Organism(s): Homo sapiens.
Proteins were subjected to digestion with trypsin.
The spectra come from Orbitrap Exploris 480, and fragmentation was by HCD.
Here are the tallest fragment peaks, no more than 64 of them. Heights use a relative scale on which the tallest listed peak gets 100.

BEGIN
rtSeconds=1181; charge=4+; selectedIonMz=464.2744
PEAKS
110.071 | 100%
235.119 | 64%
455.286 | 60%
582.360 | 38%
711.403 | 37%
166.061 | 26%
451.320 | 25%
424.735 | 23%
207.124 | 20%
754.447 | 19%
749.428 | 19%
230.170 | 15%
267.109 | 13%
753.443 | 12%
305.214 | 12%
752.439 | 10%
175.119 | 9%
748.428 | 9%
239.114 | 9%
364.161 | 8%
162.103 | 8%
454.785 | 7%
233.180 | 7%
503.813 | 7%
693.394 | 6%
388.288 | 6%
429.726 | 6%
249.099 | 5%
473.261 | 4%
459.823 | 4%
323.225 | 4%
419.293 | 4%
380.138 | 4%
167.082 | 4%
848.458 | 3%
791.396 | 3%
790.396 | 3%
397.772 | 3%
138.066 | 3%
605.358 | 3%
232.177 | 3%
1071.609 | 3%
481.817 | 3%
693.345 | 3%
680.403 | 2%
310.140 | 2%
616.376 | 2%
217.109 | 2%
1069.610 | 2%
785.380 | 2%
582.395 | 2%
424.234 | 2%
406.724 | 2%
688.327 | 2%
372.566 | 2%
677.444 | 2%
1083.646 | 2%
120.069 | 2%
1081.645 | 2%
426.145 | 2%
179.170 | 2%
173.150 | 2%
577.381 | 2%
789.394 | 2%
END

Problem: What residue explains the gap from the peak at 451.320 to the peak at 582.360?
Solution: The peaks are 131.040 apart, matching methionine (M) with residue mass 131.040.

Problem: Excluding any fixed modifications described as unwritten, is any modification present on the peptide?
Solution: Yes. Present: a TMTpro tag on the N-terminus, a TMTpro tag on K1 and a TMTpro tag on K8.

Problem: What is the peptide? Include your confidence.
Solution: [+304.2071]-K[+304.2071]GDPHEMK[+304.2071]
Assignment confidence: 99%

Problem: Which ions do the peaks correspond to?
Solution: H immonium at 110.071, int. PH-CO at 207.124, int. PH at 235.119, int. HE-CO at 239.114, int. HE-H2O at 249.099, int. HE at 267.109, tag ion at 305.214, int. PHE at 364.161, b2^2+ at 397.772, y4^2+ at 424.735, y1 at 451.320, b3^2+ at 455.286, y5^2+ at 473.261, b4^2+ at 503.813, y2 at 582.360, y3-H2O at 693.394, y3 at 711.403, y4 at 848.458

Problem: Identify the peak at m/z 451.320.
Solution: m/z 451.320 is y1: the last residue (K), charge 1+.

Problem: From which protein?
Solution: NADH dehydrogenase [ubiquinone] 1 alpha subcomplex subunit 10, mitochondrial (NDUFA10, O95299), residues 221 to 228.

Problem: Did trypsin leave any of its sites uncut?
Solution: 1, C-terminal to K1.